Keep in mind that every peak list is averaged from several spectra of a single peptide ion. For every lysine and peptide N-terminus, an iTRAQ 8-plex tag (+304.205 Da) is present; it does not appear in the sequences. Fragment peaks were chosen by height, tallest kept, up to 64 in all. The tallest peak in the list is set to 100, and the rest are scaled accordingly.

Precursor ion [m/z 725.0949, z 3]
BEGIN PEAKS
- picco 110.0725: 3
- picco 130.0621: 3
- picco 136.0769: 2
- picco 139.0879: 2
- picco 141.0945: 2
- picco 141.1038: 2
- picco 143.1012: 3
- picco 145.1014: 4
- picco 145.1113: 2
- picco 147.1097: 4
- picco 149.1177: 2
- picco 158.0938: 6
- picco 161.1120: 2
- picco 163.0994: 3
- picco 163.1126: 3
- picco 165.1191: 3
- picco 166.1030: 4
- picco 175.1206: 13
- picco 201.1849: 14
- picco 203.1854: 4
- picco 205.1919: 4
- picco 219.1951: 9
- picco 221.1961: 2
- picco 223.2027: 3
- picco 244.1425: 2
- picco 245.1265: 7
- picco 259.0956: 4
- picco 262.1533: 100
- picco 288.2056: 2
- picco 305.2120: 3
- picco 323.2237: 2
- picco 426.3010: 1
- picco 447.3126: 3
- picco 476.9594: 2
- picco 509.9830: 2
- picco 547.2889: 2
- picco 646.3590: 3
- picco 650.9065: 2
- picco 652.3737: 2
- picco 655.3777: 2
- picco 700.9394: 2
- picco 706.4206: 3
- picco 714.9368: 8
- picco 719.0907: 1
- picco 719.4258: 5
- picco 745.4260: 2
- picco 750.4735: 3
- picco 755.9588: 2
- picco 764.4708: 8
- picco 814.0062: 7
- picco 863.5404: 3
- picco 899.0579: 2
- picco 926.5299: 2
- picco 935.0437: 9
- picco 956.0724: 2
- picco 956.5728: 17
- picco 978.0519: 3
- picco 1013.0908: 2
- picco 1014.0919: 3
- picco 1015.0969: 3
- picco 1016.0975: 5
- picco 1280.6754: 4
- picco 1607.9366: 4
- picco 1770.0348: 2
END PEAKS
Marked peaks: y1 +R 175.12 | y2 +S 262.15 | y5 +VAD 547.29 | y6 +V 646.36 | y7 +V 745.43 | y11 1280.68 | b2++ +KR 447.31 | b5++ +PFY 650.91 | b6++ +Q 714.94 | b7++ +V 764.47 | b8++ +V 814.01 | b9++ +V 863.54 | b10++ +A 899.06 | b11++ +D 956.57 | y1-NH3 158.09 | y2-H2O 244.14 | y2-NH3 245.13 | b6-NH3++ 706.42 | b7-NH3++ 755.96 | precursor-H2O+++ 719.09 | precursor-NH3+++ 719.43 | imm(Y) 136.08 | intact tag 305.21
Leading candidate: KRPFYQVVVADSR
Conf.: confident, 99%
Modifications: only the fixed ones | Calculated mass: 2172.2629 Da | Matched intensity: 60% | Bonds covered: 9 of 12 | From protein: Small ribosomal subunit protein bS16 (rpsP, P0A7T3) | Position in protein: 13-25 | Residues the ladder does not order: K1-R2, P3-Y5

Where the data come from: The specimen is from Escherichia coli. Acquired with HCD fragmentation.